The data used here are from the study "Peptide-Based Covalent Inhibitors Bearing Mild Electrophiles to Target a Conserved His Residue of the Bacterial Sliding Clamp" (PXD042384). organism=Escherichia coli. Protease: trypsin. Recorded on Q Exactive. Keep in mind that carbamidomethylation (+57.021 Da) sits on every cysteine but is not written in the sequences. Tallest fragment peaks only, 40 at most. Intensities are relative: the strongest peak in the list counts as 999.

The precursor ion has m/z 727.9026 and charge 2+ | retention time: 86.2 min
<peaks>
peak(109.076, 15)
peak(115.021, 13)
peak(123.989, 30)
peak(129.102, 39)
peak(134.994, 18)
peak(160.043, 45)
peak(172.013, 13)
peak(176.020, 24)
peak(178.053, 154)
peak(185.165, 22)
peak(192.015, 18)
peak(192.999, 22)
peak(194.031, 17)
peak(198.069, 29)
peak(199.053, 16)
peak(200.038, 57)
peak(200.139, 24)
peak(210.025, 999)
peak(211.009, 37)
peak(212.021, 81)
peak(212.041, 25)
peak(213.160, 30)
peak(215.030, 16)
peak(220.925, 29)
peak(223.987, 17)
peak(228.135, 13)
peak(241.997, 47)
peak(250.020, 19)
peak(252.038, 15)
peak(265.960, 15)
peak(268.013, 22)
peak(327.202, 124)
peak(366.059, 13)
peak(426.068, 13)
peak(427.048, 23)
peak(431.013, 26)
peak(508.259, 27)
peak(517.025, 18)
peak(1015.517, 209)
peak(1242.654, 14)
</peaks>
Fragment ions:
1015.517: y9
508.259: y9^2+
1242.654: y11
213.160: b2
327.202: b3
185.165: a2
Best match: IVNLPGSEITQQR
Certainty: 90%
PTMs: none | Elemental formula: C62H107N19O21 | Monoisotopic mass: 1453.7889 Da | Error: +1.2 ppm | Share of listed intensity explained: 18% | Backbone bonds with an ion: 3 of 12 | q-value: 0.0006 | Protein's organism: Escherichia coli | Stretches of unproven order: I1-V2, P5-R13